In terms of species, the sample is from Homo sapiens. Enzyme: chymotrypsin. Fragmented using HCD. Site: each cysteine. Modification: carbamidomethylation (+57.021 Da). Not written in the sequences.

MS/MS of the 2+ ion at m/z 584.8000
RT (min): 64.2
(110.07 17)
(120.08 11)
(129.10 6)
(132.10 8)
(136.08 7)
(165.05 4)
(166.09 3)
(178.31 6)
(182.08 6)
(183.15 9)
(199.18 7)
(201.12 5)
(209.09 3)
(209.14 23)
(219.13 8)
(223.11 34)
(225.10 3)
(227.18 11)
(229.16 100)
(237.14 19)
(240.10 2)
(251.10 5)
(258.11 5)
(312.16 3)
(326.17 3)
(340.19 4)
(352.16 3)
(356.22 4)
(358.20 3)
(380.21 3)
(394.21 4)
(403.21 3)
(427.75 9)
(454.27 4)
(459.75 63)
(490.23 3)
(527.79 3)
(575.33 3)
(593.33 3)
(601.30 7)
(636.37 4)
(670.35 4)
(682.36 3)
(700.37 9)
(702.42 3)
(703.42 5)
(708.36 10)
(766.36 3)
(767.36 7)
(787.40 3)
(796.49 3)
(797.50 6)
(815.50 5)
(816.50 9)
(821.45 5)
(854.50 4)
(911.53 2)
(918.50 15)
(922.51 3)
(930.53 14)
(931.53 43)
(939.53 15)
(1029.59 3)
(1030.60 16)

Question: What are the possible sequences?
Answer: SYPLDM(ox)KVSL
Certainty: almost certain, 99%

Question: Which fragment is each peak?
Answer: y1 (132.10), imm Y (136.08), y2-H2O (201.12), y2 (219.13), a2 (223.11), b2 (251.10), internal PLD (326.17), y8-CH4SO++ (427.75), y8++ (459.75), internal DM(ox)KV (490.23), y5-H2O (575.33), y5 (593.33), internal PLDM(ox)K (601.30), internal PLDM(ox)KV (700.37), y6 (708.36), b7-CH4SO (787.40), y7 (821.45), y8-CH4SO (854.50), y8 (918.50)

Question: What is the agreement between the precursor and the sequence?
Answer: Calculated m/z 584.7996 implies an error of +0.8 ppm.